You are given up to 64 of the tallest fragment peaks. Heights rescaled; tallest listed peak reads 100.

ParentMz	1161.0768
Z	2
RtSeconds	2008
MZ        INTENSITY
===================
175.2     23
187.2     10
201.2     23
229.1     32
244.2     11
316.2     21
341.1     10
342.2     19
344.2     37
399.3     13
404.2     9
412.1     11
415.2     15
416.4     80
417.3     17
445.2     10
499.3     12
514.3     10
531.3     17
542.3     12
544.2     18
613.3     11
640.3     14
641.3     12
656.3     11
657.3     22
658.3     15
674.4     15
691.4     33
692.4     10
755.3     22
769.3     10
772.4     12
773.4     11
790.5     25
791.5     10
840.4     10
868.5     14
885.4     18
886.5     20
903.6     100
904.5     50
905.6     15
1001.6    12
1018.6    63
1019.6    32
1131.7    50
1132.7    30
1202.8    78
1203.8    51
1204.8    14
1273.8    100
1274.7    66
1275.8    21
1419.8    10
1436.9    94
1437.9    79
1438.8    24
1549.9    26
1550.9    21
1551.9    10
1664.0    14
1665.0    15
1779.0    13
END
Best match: VEDAENNLYAAIDLVC(+57.02)DKIR
Match confidence: very high, 99%
Mods: carbamidomethylation on C16 | Chemical formula: C99H161N27O35S | Error: +0.9 ppm | Intensity explained: 83% | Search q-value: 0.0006 | Source protein: Sigma 54 modulation/S30EA ribosomal protein C-terminal domain-containing protein (CHLRE_05g237450v5, A0A2K3DSW0) | Organism: Chlamydomonas reinhardtii | Precursor neutral mass: 2320.139 Da | Order taken from the database: V1-E2, K18-I19
Peak annotations: 175.2 (y1), 201.2 (a2), 229.1 (b2), 316.2 (a3), 344.2 (b3), 399.3 (y3-NH3), 415.2 (b4), 416.4 (y3), 417.3 (y3 isotope), 514.3 (y4-NH3), 531.3 (y4), 544.2 (b5), 640.3 (b6-H2O), 658.3 (b6), 674.4 (y5-NH3), 691.4 (y5), 692.4 (y5 isotope), 755.3 (b7-NH3), 772.4 (b7), 790.5 (y6), 791.5 (y6 isotope), 868.5 (b8-NH3), 885.4 (b8), 886.5 (y7-NH3), 903.6 (y7), 904.5 (y7 isotope), 1001.6 (y8-NH3), 1018.6 (y8), 1019.6 (y8 isotope), 1131.7 (y9), 1132.7 (y9 isotope), 1202.8 (y10), 1203.8 (y10 isotope), 1273.8 (y11), 1274.7 (y11 isotope), 1419.8 (y12-NH3), 1436.9 (y12), 1437.9 (y12 isotope), 1549.9 (y13), 1550.9 (y13 isotope), 1664.0 (y14), 1665.0 (y14 isotope)

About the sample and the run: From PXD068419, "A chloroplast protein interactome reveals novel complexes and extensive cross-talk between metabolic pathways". Sample organism: Chlamydomonas reinhardtii. Sample conditions: material: cells; genotype: expressing Venus-3xFLAG-tagged chloroplast protein; treatment: anti-FLAG affinity purification; medium: TP medium, air bubbling, 150 umol photons m-2 s-1 light; extract: FLAG pull-down eluate, in-gel tryptic digest. Digestion of the proteins employed trypsin. The instrument was Orbitrap Fusion Lumos. The fragment scans are low resolution (about ±0.5 m/z).